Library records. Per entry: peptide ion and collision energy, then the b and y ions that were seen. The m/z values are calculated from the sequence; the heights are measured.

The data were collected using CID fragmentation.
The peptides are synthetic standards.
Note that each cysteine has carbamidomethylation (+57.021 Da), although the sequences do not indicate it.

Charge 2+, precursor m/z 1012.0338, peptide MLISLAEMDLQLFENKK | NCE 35
389.2507 10 y3
445.2479 10 b4
518.2933 17 y4
558.3320 7 b5
629.3691 14 b6
633.3315 3 y10++
665.3617 41 y5
733.3714 10 y12++
758.4117 17 b7
778.4457 45 y6
789.9135 7 y13++
833.4294 55 y14++
889.4521 55 b8
906.5043 24 y7
938.9810 3 b16++
946.5135 7 y16++
1019.5884 41 y8
1117.5632 17 b10
1134.6154 66 y9
1245.6217 14 b11
1265.6559 83 y10
1358.7058 17 b12
1394.6985 86 y11
1465.7356 100 y12
1505.7743 7 b13
1578.8196 17 y13
1634.8168 3 b14
1665.8517 28 y14
1778.9357 7 y15

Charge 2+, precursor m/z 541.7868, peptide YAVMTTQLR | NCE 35
175.1190 2 y1
235.1077 46 b2
288.2030 14 y2
334.1761 39 b3
416.2616 26 y3
424.7366 23 y7++
465.2166 16 b4
517.3093 29 y4
566.2643 10 b5
618.3569 65 y5
667.3120 8 b6
749.3975 100 y6
795.3705 11 b7
848.4658 73 y7
908.4546 6 b8
919.5030 4 y8

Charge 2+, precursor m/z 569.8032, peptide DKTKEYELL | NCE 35
237.1396 4 b4++
244.1292 16 b2
245.1860 24 y2
301.6609 3 b5++
345.1768 7 b3
374.2286 5 y3
383.1925 12 b6++
397.7184 8 y6++
448.2422 16 y7++
473.2718 26 b4
504.2558 100 b8++
512.2897 55 y8++
537.2919 37 y4
602.3144 25 b5
666.3345 30 y5
765.3777 34 b6
794.4294 21 y6
894.4203 45 b7
895.4771 78 y7
1007.5044 24 b8
1023.5721 1 y8

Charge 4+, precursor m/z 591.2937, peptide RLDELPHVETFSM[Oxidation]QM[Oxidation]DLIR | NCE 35
175.1190 9 y1
258.6606 2 y4++
288.2030 23 y2
332.1783 6 y5++
385.2194 9 b3
396.2076 28 y6++
397.5436 4 b10+++
401.2871 15 y3
431.2325 15 b7++
446.5665 4 b11+++
469.7253 38 y7++
475.5771 4 b12+++
480.7667 4 b8++
513.2413 23 y8++
514.2620 15 b4
516.3140 85 y4
524.5889 17 b13+++
545.2880 15 b9++
546.9254 6 y13+++
567.2751 68 b14+++
579.2762 17 y14+++
595.8118 13 b10++
616.2869 100 b15+++
616.9709 28 y15+++
627.3461 6 b5
637.2994 4 y10++
654.6293 36 b16+++
663.3494 72 y5
669.3461 57 b11++
692.3239 23 b17+++
698.3275 4 y17+++
701.8207 49 y11++
712.8621 53 b12++
724.3988 9 b6
730.0186 17 b18+++
736.0222 4 y18+++
751.3549 2 y12++
786.3798 51 b13++
791.4080 43 y6
850.4091 32 b14++
861.4577 2 b7
938.4434 2 y7
981.4402 15 b16++
1037.9823 13 b17++

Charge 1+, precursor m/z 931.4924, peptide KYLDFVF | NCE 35
405.2496 5 b3
520.2766 18 b4
640.3341 1 y5
667.3450 22 b5
766.4134 100 b6
803.3974 3 y6

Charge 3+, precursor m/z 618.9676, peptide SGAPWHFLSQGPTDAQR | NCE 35
216.0979 10 b3
303.1775 5 y2
344.1747 60 y6++
372.6854 27 y7++
374.2146 12 y3
436.7147 21 y8++
448.7243 24 b8++
480.2307 22 y9++
489.2416 21 y4
492.2403 11 b9++
499.2299 2 b5
536.7727 6 y10++
556.2696 44 b10++
584.7803 65 b11++
590.2892 17 y5
610.3069 13 y11++
636.2889 4 b6
678.8364 6 y12++
683.8306 7 b13++
687.3420 85 y6
741.3441 9 b14++
744.3635 74 y7
771.8760 4 y13++
776.8626 5 b15++
783.3573 4 b7
820.4024 100 y14++
840.8919 10 b16++
855.9210 6 y15++
872.4221 6 y8
896.4413 27 b8
959.4541 7 y9
983.4734 20 b9
1111.5320 20 b10
1168.5535 20 b11

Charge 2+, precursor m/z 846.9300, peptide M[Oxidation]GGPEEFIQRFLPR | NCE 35
272.1717 16 y2
385.2558 8 y3
488.1810 5 b5
532.3242 19 y4
538.8218 43 y8++
581.2715 8 b10++
603.3431 41 y9++
617.2236 7 b6
654.8057 6 b11++
667.8644 3 y10++
688.4253 6 y5
711.3477 100 b12++
716.3908 19 y11++
744.9016 57 y12++
759.8741 4 b13++
764.2920 9 b7
773.4122 26 y13++
816.4839 63 y6
877.3760 4 b8
929.5679 9 y7
1005.4346 5 b9
1076.6364 15 y8
1161.5358 8 b10
1205.6790 6 y9
1308.6041 5 b11
1421.6882 21 b12
1518.7410 4 b13
1545.8173 1 y13

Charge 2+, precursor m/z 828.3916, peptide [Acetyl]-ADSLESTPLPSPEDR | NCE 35
290.1459 2 y2
316.1139 2 b3
429.1980 13 b4
516.2413 23 y4
558.2406 24 b5
603.2733 2 y5
645.2726 6 b6
700.3260 81 y6
714.3542 2 y13++
746.3203 18 b7
771.8677 3 y14++
813.4101 8 y7
843.3730 2 b8
910.4629 100 y8
956.4571 20 b9
1011.5106 12 y9
1053.5099 1 b10
1098.5426 9 y10
1140.5419 10 b11
1227.5852 5 y11
1366.6372 1 b13

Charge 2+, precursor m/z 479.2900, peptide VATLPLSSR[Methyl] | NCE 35
171.1128 6 b2
272.1605 8 b3
276.1666 2 y2
287.1714 9 y5++
343.7134 1 y6++
363.1987 2 y3
385.2445 38 b4
394.2372 8 y7++
429.7558 2 y8++
573.3355 100 y5
595.3813 1 b6
682.4134 1 b7
686.4196 8 y6
787.4672 24 y7
858.5043 2 y8